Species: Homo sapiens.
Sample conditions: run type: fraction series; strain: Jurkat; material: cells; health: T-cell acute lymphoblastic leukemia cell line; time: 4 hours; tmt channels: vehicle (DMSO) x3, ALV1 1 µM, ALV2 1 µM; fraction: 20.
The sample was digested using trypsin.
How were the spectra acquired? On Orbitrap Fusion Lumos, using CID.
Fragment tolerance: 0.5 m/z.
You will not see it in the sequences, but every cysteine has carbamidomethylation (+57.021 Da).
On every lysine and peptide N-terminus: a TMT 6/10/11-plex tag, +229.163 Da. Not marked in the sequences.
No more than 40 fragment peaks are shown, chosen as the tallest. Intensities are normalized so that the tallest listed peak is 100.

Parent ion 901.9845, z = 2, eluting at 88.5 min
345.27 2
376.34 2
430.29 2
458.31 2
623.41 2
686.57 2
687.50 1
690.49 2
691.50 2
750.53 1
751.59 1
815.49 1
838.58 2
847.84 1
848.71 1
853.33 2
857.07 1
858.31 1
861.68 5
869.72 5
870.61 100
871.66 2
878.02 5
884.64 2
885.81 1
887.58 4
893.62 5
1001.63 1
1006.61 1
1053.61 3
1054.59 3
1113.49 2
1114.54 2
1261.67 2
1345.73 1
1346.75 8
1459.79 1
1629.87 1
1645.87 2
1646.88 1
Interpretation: TYELTTDNM[Oxidation]LK
Certainty: 0.90
Alternative assignments: nothing close
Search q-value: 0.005
Protein: E3 ubiquitin-protein ligase RNF213 (RNF213, Q63HN8)
Protein positions: 2392-2402
Species: Homo sapiens
Precursor neutral mass: 1801.954 Da
Peaks accounted for: 376.34 -> y1; 750.53 -> y4; 1053.61 -> b7